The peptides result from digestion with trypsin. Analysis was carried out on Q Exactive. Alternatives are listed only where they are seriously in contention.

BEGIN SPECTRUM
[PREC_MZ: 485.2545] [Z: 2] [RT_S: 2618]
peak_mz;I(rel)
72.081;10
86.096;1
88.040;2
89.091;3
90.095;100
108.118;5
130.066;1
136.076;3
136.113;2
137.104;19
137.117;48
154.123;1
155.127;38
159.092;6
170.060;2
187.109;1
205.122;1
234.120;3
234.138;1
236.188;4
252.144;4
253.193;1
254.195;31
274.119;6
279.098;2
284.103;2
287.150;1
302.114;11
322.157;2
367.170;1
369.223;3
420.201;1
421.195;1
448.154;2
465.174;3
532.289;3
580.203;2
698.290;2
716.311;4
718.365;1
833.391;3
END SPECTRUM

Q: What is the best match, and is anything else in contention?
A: K(+8.01)DWYDVK(+8.01) - 99%

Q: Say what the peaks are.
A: {"155.127": "y1", "254.195": "y2", "369.223": "y3", "532.289": "y4", "718.365": "y5", "833.391": "y6", "252.144": "b2", "716.311": "b5", "137.117": "y1-H2O", "421.195": "b3-NH3", "465.174": "internal DWY", "580.203": "internal DWYD", "72.081": "imm. V", "88.040": "imm. D", "136.076": "imm. Y", "159.092": "imm. W"}

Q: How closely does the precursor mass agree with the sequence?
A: The error is +0.6 ppm relative to the theoretical m/z of 485.2542.